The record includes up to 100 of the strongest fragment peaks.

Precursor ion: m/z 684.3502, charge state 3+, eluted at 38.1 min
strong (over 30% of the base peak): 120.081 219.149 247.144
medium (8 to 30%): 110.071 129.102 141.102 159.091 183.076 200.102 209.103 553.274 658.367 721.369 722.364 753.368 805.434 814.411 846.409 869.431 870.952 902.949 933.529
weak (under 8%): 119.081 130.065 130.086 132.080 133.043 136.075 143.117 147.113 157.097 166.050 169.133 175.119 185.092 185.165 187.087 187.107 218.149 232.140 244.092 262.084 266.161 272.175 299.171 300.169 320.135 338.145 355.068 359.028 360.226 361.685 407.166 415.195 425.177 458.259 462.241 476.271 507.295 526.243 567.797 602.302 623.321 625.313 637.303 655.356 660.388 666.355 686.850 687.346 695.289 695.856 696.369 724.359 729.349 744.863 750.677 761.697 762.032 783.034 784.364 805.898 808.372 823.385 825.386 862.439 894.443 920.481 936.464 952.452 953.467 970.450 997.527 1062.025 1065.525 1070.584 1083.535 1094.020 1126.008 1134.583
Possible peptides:
1. FVLWDQQHKFPVFM[Oxidation]GR	very strong, 99%
Modified residues: oxidation on M14
Elemental formula: C98H139N25O22S
Error: +2.0 ppm
Share of listed intensity explained: 66%
From protein: Plasma protease C1 inhibitor (SERPING1, P05155)
Species: Homo sapiens
Measured neutral mass: 2050.029 Da
Order not fixed by the main ion series: F1-V2, F13-M14
Ion assignments: 110.07 immonium H; 120.08 immonium F; 159.09 immonium W; 175.12 y1; 219.15 a2; 232.14 y2; 244.09 internal DQ; 247.14 b2; 266.16 internal HK; 272.18 internal LW-CO; 300.17 internal LW; 360.23 b3; 361.69 y6^2; 415.20 internal LWD; 462.24 y4-CH4SO; 526.24 y4; 567.80 y9^2; 602.30 y14^3; 625.31 y5; 658.37 y6-CH4SO; 687.35 y11-NH3^2; 695.86 y11^2; 721.37 y12-CH4SO^2; 722.36 y6; 753.37 y12^2; 805.43 y7-CH4SO; 814.41 y13-CH4SO^2; 846.41 y13^2; 869.43 y7; 870.95 y14-CH4SO^2; 894.44 y14-NH3^2; 902.95 y14^2; 933.53 y8-CH4SO; 997.53 y8; 1070.58 y9-CH4SO; 1134.58 y9

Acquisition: Species sampled: Homo sapiens. Fragmentation: HCD.